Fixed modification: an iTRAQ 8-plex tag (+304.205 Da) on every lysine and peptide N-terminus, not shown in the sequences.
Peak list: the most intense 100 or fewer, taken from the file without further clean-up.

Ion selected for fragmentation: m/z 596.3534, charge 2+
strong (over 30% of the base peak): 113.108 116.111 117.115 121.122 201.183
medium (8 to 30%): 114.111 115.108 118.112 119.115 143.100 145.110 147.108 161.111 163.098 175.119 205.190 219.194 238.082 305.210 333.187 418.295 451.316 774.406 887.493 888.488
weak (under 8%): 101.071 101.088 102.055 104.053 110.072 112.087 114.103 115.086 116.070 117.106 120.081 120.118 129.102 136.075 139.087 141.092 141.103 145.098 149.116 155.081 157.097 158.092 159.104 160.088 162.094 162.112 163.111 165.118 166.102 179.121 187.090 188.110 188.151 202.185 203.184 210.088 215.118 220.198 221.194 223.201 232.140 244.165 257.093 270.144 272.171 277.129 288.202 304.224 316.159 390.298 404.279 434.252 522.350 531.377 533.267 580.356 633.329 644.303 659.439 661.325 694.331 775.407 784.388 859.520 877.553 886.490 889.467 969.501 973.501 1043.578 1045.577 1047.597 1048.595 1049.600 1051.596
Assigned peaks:
101.071,immonium Q
102.055,immonium E
112.087,immonium R-NH3
113.108,reporter
114.103,reporter
114.111,reporter
115.108,reporter
116.111,reporter
117.106,reporter
117.115,reporter
118.112,reporter
119.115,reporter
120.118,reporter
121.122,reporter
158.092,y(1)-NH3
175.119,y(1)
232.140,y(2)
305.210,intact tag
316.159,y(3)-NH3
333.187,y(3)
390.298,a(1)
418.295,b(1)
531.377,b(2)
533.267,y(5)
644.303,y(6)-NH3
659.439,b(3)
661.325,y(6)
774.406,y(7)
775.407,y(7) isotope
859.520,b(5)
Rank 1: LLQAETGR
Confidence in the match: 99%
PTMs: only the fixed ones | Chemical formula: C44[13C]7H90N15[15N]O16 | Mass error: -0.3 ppm | Backbone bonds with an ion: 6 of 7 | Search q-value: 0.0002 | Observed mass: 1190.692 Da

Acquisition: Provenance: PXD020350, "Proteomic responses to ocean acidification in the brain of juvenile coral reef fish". Sample organism: Acanthochromis polyacanthus. Experimental condition: material: whole brain; time: juvenile, 5 weeks old; extract: protein, tryptic peptides, SCX fractionated; mixed channels: control and elevated CO2 (short-term, long-term, inter-generational) for sensitive and tolerant parental phenotypes. Protease used: trypsin. For these measurements the instrument was Q Exactive HF.